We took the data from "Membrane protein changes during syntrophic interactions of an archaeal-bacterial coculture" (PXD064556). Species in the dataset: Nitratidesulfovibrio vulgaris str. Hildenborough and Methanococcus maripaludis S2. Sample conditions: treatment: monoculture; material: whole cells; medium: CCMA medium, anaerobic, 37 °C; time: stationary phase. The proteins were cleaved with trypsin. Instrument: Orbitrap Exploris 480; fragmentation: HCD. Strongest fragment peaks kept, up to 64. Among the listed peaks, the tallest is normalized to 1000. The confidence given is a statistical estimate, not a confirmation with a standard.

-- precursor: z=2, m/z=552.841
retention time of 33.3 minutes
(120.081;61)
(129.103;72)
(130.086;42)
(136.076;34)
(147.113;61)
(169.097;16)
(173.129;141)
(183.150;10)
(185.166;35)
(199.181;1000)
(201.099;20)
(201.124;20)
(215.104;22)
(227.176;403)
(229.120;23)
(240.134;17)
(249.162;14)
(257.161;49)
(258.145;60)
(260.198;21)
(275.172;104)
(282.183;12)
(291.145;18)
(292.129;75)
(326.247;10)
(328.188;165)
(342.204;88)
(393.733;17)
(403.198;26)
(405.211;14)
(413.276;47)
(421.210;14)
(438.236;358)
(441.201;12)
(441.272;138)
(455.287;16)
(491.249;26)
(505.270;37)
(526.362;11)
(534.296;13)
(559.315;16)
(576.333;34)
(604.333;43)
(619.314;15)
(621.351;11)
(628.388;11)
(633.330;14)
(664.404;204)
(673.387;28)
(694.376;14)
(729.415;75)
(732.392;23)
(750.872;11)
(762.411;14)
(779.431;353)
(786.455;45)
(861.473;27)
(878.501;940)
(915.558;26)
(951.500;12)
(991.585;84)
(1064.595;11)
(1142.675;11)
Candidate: LIVDLIYQK [0.99]
Mods: none
Chemical formula: C53H89N11O14
Monoisotopic mass: 1103.6590 Da
Intensity explained: 84%
Backbone bonds with an ion: 7 of 8
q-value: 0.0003
Assignments:
y1-H2O: 129.103
y1-NH3: 130.086
imm. Y: 136.076
y1: 147.113
a2: 199.181
int(DL-CO): 201.124
int(VD): 215.104
b2: 227.176
int(DL): 229.120
y2-H2O: 257.161
y2-NH3: 258.145
y2: 275.172
int(YQ): 292.129
b3: 326.247
int(IVD): 328.188
int(DLI): 342.204
int(IYQ): 405.211
a4: 413.276
y3-NH3: 421.210
y3: 438.236
b4: 441.272
int(DLIY): 505.270
y4-NH3: 534.296
y5: 664.404
y6-NH3: 762.411
y6: 779.431
y7-NH3: 861.473
y7: 878.501
y8: 991.585